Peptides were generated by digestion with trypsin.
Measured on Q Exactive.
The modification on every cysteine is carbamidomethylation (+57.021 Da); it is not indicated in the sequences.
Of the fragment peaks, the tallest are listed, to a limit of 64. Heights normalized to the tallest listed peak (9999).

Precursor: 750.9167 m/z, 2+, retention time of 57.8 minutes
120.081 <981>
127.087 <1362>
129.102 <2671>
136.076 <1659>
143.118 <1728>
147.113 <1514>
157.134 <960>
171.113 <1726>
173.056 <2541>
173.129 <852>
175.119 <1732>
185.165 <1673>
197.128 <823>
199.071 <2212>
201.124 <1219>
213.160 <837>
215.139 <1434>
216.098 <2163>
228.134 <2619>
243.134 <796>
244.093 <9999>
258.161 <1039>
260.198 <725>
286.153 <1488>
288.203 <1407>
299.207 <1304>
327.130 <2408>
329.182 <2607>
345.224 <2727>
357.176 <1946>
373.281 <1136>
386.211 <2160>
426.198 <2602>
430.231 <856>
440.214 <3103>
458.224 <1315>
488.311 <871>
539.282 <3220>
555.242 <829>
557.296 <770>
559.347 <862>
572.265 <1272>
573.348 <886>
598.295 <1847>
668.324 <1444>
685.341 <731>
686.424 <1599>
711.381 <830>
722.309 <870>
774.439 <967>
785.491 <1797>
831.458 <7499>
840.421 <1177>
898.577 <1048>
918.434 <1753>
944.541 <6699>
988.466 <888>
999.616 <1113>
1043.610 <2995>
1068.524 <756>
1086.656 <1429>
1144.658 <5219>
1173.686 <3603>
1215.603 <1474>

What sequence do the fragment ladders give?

Precursor m/z = 750.9167, charge = 2+, neutral mass = 1499.819 Da.

y ladder as read from the C-terminus, with water plus a proton (19.018) as the base:
y1 147.113: +128.095 = K
y2 260.198: +113.085 = L/I
y3 373.281: +113.083 = L/I
y4 488.311: +115.030 = D
y5 559.347: +71.036 = A
y7 774.439: +215.092 = tentatively N + T, or Q + S, order unknown
y8 831.458: +57.019 = G
y9 944.541: +113.083 = L/I
y10 1043.610: +99.069 = V
y11 1144.658: +101.048 = T
Beyond the last y ion, up to the whole peptide (MH+): 356.17 = residues not identified by this step

Start at 1.007 (a proton) and follow the b series from the N-terminus:
b2 173.056: +172.049 = tentatively D + G, order unknown
b3 244.093: +71.037 = A
b4 357.176: +113.083 = L/I
b5 458.224: +101.048 = T
b6 557.296: +99.072 = V

Reading, N- to C-terminus: [gap 172.049]ALTVLG[gap 215.092]ADLLK (unresolved stretches are given as masses). Mass does not tell L from I, so L stands for either.

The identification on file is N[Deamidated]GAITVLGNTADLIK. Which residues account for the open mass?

172.049 = N[Deamidated]G (calculated 172.048)
215.092 = NT (calculated 215.091)
Peptide mass: 1499.820 Da (calculated).

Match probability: 99%
Peak annotations:
| m/z | ion |
|---|---|
| 129.10 | y1-H2O |
| 143.12 | int LG-CO |
| 147.11 | y1 |
| 171.11 | int LG |
| 173.06 | b2 |
| 173.13 | int TV-CO |
| 185.17 | int VL-CO |
| 197.13 | int IT-H2O |
| 201.12 | int TV |
| 213.16 | int VL |
| 215.14 | int IT |
| 216.10 | a3 |
| 244.09 | b3 |
| 260.20 | y2 |
| 329.18 | a4 |
| 357.18 | b4 |
| 373.28 | y3 |
| 430.23 | a5 |
| 440.21 | b5-H2O |
| 458.22 | b5 |
| 488.31 | y4 |
| 539.28 | b6-H2O |
| 557.30 | b6 |
| 559.35 | y5 |
| 774.44 | y7 |
| 831.46 | y8 |
| 944.54 | y9 |
| 1043.61 | y10 |
| 1144.66 | y11 |